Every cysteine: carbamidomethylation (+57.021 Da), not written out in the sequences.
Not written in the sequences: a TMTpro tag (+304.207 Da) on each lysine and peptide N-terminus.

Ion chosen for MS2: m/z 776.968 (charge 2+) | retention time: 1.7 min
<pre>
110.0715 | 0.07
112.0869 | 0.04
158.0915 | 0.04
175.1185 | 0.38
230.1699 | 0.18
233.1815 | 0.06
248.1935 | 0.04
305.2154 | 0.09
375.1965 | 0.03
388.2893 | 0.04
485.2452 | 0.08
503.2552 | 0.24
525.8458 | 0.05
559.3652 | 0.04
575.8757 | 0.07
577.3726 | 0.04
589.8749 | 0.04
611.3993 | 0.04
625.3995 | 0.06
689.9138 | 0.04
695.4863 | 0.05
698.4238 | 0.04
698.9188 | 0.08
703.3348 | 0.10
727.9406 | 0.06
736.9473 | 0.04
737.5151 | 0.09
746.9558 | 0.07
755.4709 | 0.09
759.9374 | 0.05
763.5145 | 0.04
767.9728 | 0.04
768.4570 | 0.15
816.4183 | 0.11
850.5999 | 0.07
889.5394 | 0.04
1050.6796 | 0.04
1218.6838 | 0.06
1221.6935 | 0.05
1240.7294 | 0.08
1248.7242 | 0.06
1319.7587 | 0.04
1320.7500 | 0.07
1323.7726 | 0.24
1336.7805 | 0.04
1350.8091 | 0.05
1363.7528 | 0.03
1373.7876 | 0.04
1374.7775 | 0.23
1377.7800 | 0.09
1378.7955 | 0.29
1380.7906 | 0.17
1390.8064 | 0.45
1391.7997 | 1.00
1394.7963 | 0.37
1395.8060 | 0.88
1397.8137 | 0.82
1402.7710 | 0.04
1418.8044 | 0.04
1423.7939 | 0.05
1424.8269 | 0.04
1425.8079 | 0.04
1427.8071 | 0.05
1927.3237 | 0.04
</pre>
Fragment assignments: {"175.1185": "y1 +R", "375.1965": "y3 +EA", "503.2552": "y4 +Q", "703.3348": "y6 +AE", "850.5999": "b2 +LK", "1050.6796": "b4 +AE", "525.8458": "b4^2+", "589.8749": "b5^2+ +Q", "1378.7955": "b7 +EA", "689.9138": "b7^2+", "158.0915": "y1-17", "485.2452": "y4-18", "767.9728": "precursor-18^2+", "768.4570": "precursor-17^2+", "112.0869": "imm R-17", "305.2154": "whole tag"}
Sequence: LKAEQEAR - low, 60%; KLAEQEAR - very low, 20%
The peaks leave doubt about the order of one residue pair.
Precursor neutral mass: 1551.921 Da

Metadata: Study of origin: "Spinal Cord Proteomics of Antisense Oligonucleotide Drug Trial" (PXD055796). This sample is of Homo sapiens origin. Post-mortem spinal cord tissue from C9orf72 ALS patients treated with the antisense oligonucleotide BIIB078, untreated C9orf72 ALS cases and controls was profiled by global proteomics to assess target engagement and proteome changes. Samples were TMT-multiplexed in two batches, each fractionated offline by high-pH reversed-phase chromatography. Recorded for this sample: run type: fraction series; material: spinal cord tissue; extract: high-pH reversed-phase peptide fraction; fraction: 87. Proteins were digested with trypsin. Fragment spectra were generated by HCD and measured on Orbitrap Astral.